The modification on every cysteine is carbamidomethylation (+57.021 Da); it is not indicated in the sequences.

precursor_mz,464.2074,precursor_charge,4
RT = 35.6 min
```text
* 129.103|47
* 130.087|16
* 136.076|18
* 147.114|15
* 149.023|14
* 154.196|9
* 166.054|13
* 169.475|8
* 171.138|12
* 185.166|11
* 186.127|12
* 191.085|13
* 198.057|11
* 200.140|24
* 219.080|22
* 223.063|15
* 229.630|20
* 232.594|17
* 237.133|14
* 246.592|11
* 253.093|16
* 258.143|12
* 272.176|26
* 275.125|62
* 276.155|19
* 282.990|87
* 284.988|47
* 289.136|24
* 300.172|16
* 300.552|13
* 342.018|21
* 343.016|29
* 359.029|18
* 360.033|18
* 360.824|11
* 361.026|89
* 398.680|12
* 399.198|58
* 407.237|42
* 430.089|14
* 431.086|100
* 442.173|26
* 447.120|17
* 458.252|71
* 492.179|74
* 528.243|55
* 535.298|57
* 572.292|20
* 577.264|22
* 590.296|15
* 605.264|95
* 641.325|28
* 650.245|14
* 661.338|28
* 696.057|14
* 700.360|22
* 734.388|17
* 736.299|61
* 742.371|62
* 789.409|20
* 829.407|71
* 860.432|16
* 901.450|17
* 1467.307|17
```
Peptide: HHGCLMM[+15.9949]AASTIEHDK
Match confidence: 95%
Modified residues: oxidation on M7
Molecular formula: C75H120N24O25S3
Mass error: -0.7 ppm
Matched intensity: 37%
Protein's organism: Helicobacter pylori
Order not shown by the fragments: G3-C4, H14-D15
Peak identities: 605.264 b5, 492.179 b4, 829.407 y7, 275.125 b2, 742.371 y6, 736.299 b6, 399.198 y3, 528.243 y4, 129.103 y1-H2O, 641.325 y5, 442.173 b7²⁺, 577.264 a5, 130.087 y1-NH3, 147.114 y1, 246.592 b4²⁺

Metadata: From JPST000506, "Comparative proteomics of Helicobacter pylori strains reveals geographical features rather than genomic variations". Conditions of this sample: organism: Helicobacter pylori. Proteins were cut into peptides with trypsin.